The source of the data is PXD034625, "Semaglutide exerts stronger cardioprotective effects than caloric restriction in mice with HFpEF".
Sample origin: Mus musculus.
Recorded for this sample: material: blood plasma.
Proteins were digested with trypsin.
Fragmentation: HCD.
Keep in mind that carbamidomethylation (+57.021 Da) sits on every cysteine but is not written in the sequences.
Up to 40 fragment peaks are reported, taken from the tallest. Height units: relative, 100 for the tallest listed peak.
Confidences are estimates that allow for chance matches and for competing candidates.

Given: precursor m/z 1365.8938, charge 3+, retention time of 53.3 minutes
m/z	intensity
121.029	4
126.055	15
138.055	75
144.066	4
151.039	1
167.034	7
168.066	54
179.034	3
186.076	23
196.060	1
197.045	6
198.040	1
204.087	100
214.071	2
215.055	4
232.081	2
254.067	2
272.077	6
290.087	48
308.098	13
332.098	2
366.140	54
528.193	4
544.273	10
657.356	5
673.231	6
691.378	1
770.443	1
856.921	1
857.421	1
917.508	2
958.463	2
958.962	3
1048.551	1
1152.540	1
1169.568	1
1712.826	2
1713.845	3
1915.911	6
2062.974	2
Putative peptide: YTGNASAMFILPDQGK plus an N-glycan near 2383 Da; its composition is open, good
Peak assignments: 544.273 is y5 | 657.356 is y6 | 770.443 is y7 | 917.508 is y8 | 1048.551 is y9 | 1169.568 is b11 | 1152.540 is b11-NH3 | 138.055 is oxonium HexNAc fragment | 144.066 is oxonium HexNAc fragment | 168.066 is oxonium HexNAc-2H2O | 186.076 is oxonium HexNAc-H2O | 204.087 is oxonium HexNAc | 290.087 is oxonium NeuGc-H2O | 308.098 is oxonium NeuGc | 366.140 is oxonium HexHexNAc | 528.193 is oxonium Hex2HexNAc | 856.921 is Y0^2 | 958.463 is Y1^2 | 1712.826 is Y0 | 1915.911 is Y1 | 857.421 is Y0^2 iso1 | 958.962 is Y1^2 iso1